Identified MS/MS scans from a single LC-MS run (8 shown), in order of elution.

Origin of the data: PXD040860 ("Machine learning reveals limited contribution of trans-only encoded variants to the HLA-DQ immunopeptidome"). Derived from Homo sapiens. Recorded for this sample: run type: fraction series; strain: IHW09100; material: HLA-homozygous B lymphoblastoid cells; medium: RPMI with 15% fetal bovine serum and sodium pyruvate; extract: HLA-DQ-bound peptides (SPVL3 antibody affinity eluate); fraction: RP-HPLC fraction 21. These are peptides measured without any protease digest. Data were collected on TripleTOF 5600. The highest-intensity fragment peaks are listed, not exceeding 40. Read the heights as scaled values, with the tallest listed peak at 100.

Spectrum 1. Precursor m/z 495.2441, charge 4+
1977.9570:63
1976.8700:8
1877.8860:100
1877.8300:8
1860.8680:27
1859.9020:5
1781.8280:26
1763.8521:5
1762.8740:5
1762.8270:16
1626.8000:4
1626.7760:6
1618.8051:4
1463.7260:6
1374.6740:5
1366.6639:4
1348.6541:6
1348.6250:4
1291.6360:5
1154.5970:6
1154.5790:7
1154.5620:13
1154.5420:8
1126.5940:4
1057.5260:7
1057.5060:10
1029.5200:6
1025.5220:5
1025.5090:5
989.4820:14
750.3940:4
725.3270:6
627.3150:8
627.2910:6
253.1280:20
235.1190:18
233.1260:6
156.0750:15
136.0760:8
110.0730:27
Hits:
#1 VPYGRIYFAGEHTAYPH - 90%
Precursor mass error: -3.0 ppm
From protein: L-amino-acid oxidase (IL4I1, Q96RQ9)
Order not fixed by the main ion series: V1-P2, Y3-E11, H12-Y15
Interpreted peaks:
| m/z | ion |
|---|---|
| 110.07 | immonium H |
| 136.08 | immonium Y |
| 156.08 | y1 |
| 235.12 | y2-H2O |
| 253.13 | y2 |
| 627.32 | b11^2 |
| 725.33 | y6 |
| 750.39 | int PYGRIY |
| 989.48 | parent^2 |
| 1781.83 | y15 |
| 1860.87 | y16-H2O |
| 1977.96 | parent |

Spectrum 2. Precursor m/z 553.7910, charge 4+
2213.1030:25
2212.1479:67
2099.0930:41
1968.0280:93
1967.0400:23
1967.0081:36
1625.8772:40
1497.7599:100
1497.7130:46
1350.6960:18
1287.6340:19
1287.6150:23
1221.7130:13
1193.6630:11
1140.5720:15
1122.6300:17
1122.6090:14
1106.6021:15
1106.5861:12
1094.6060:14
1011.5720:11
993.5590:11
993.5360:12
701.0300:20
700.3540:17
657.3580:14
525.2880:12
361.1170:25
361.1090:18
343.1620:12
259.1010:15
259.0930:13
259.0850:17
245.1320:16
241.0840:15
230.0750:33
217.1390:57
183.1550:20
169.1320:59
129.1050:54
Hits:
#1 LMNDIKPIWQRPSKEVEE - 90%
Precursor mass error: -0.4 ppm
From protein: Endoplasmin (HSP90B1, P14625)
Order not fixed by the main ion series: N3-I5, P7-I8, W9-E18
Interpreted peaks:
| m/z | ion |
|---|---|
| 217.14 | a2 |
| 245.13 | b2 |
| 259.09 | y2-H2O |
| 343.16 | int NDI |
| 361.12 | int MND |
| 525.29 | int PIWQ |
| 700.35 | y17^3 |
| 1094.61 | b9-NH3 |
| 1106.59 | parent^2 |
| 1287.63 | y10 |
| 1497.76 | y12 |
| 1625.88 | y13 |
| 1968.03 | y16 |
| 2099.09 | y17 |
| 2212.15 | parent |

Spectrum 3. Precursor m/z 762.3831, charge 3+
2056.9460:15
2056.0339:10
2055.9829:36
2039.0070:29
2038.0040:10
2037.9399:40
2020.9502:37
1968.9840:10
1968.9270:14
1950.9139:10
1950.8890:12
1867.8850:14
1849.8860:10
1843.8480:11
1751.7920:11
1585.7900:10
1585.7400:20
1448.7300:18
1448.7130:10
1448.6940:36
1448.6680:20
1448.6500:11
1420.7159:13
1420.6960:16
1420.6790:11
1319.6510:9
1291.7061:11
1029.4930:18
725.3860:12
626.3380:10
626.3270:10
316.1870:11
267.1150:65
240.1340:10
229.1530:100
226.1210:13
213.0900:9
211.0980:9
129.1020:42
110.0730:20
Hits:
#1 VPRSGEVYTCQVEHPSVTSPL - 90%
Precursor mass error: +5.1 ppm
Order not fixed by the main ion series: V1-E6, Y8-V12, P15-T18, P20-L21
Interpreted peaks:
| m/z | ion |
|---|---|
| 110.07 | immonium H |
| 229.15 | y2 |
| 240.13 | b5-H2O^2 |
| 316.19 | y3 |
| 626.33 | b6 |
| 725.39 | b7 |
| 1319.65 | b12 |
| 1420.70 | a13 |
| 1448.69 | b13 |
| 1585.74 | b14 |
| 1751.79 | b16-H2O |
| 2039.01 | b19-H2O |
| 2056.95 | b19 |

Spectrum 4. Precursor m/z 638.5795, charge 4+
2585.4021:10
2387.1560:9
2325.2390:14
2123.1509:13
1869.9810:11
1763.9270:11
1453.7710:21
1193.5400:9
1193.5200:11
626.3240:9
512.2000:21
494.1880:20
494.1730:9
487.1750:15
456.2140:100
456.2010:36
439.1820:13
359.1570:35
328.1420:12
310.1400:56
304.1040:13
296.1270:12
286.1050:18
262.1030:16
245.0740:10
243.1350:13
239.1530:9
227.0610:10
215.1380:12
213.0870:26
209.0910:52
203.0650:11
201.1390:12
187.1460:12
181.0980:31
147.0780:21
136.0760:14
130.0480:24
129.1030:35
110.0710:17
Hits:
#1 EPSDTIENVKAKIQDKEGIPPDQ - 90%
Precursor mass error: +3.0 ppm
Order not fixed by the main ion series: E1-P2, S3-D4, T5-E17, G18-I19
Interpreted peaks:
| m/z | ion |
|---|---|
| 130.05 | y1-NH3 |
| 147.08 | y1 |
| 187.15 | int TI-CO |
| 203.07 | int SD |
| 209.09 | b2-H2O |
| 213.09 | int PD |
| 215.14 | int TI |
| 243.14 | int IE |
| 245.07 | y2-NH3 |
| 262.10 | y2 |
| 296.13 | b3-H2O |
| 310.14 | int PPD |
| 359.16 | y3 |
| 439.18 | y4-NH3 |
| 456.21 | y4 |
| 512.20 | b5-H2O |
| 626.32 | y6 |
| 2123.15 | y19 |
| 2325.24 | y21 |

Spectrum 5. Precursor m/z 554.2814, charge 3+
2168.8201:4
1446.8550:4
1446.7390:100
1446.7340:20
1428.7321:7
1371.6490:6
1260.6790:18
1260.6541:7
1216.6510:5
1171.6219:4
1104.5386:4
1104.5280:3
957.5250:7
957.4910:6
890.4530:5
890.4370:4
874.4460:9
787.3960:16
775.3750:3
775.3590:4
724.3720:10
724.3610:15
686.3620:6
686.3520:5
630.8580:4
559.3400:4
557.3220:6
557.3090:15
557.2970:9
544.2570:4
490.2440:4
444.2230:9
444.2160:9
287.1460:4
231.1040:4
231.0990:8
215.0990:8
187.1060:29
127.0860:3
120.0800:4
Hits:
#1 DVGEFRAVTELGRPD - 99%
Precursor mass error: +0.4 ppm
From protein: HLA class II histocompatibility antigen, DRB1 beta chain (HLA-DRB1, P01911)
Order not fixed by the main ion series: D1-V2, G3-E4, F5-R6, G12-R13, P14-D15
Interpreted peaks:
| m/z | ion |
|---|---|
| 120.08 | immonium F |
| 187.11 | a2 |
| 215.10 | b2 |
| 231.10 | y2 |
| 444.22 | y4 |
| 490.24 | int GEFR |
| 544.26 | b10-NH3^2 |
| 557.31 | y5 |
| 686.35 | y6 |
| 775.38 | b7 |
| 787.40 | y7 |
| 874.45 | b8 |
| 957.49 | y9 |
| 1104.53 | b10 |
| 1260.68 | y11 |
| 1428.73 | y13-H2O |
| 1446.73 | y13 |

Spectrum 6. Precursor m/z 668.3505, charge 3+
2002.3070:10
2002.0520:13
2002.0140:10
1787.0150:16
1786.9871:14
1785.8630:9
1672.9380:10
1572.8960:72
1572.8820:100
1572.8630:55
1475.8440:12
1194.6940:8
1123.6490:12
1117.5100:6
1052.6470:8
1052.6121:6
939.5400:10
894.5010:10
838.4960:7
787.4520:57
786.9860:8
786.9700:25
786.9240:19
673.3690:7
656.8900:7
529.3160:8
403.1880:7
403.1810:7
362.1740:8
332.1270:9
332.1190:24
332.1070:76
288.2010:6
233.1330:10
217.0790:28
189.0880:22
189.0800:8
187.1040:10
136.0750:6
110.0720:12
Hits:
#1 SEDVPYTAALTAVRPSRVA - 90%
Precursor mass error: -9.3 ppm
From protein: V-type proton ATPase subunit S1 (ATP6AP1, Q15904)
Order not fixed by the main ion series: S1-E2, T7-R14, P15-A19
Interpreted peaks:
| m/z | ion |
|---|---|
| 136.08 | immonium Y |
| 189.09 | a2 |
| 217.08 | b2 |
| 332.11 | b3 |
| 362.17 | int PYT |
| 529.32 | y5 |
| 656.89 | y13^2 |
| 786.92 | y15^2 |
| 838.50 | y8-NH3 |
| 939.54 | y9-NH3 |
| 1052.61 | y10-NH3 |
| 1123.65 | y11-NH3 |
| 1194.69 | y12-NH3 |
| 1475.84 | y14 |
| 1572.88 | y15 |
| 1786.99 | y17 |

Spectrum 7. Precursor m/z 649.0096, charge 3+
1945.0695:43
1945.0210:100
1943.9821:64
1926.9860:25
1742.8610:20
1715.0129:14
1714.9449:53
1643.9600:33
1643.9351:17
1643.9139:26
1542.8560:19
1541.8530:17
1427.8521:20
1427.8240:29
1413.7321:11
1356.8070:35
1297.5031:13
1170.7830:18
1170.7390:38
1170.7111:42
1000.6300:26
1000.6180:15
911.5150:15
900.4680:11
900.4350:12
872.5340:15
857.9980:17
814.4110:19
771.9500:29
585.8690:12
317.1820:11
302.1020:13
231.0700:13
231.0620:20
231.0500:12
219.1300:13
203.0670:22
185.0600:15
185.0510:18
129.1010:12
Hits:
#1 DDATDAWGIKVERVEIK - 99%
Precursor mass error: +6.0 ppm
From protein: Stomatin (STOM, P27105)
Order not fixed by the main ion series: G8-I9, V11-K17
Interpreted peaks:
| m/z | ion |
|---|---|
| 129.10 | y1-H2O |
| 203.07 | a2 |
| 231.06 | b2 |
| 302.10 | b3 |
| 585.87 | y10^2 |
| 771.95 | y13^2 |
| 858.00 | y15^2 |
| 872.53 | y7 |
| 1000.62 | y8 |
| 1170.71 | y10 |
| 1356.81 | y11 |
| 1427.82 | y12 |
| 1542.86 | y13 |
| 1643.91 | y14 |
| 1714.94 | y15 |
| 1945.02 | parent |

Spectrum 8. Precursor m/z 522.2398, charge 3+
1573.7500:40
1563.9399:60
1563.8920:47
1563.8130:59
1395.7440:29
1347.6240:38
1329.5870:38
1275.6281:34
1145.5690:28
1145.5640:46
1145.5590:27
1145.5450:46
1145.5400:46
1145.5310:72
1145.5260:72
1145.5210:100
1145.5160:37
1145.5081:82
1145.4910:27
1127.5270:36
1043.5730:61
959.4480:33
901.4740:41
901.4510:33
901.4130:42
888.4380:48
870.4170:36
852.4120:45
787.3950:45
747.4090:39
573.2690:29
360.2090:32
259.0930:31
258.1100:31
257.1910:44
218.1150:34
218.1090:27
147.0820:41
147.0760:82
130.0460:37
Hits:
#1 EDLRSWTAADMAAQ - 90%
Precursor mass error: -0.8 ppm
Order not fixed by the main ion series: E1-W6, A9-D10, M11-A12
Interpreted peaks:
| m/z | ion |
|---|---|
| 130.05 | y1-NH3 |
| 147.08 | y1 |
| 218.12 | y2 |
| 258.11 | int AAD |
| 573.27 | b10^2 |
| 787.40 | b6 |
| 870.42 | b7-H2O |
| 888.44 | b7 |
| 959.45 | b8 |
| 1127.53 | b10-H2O |
| 1145.52 | b10 |
| 1329.59 | b12-H2O |
| 1347.62 | b12 |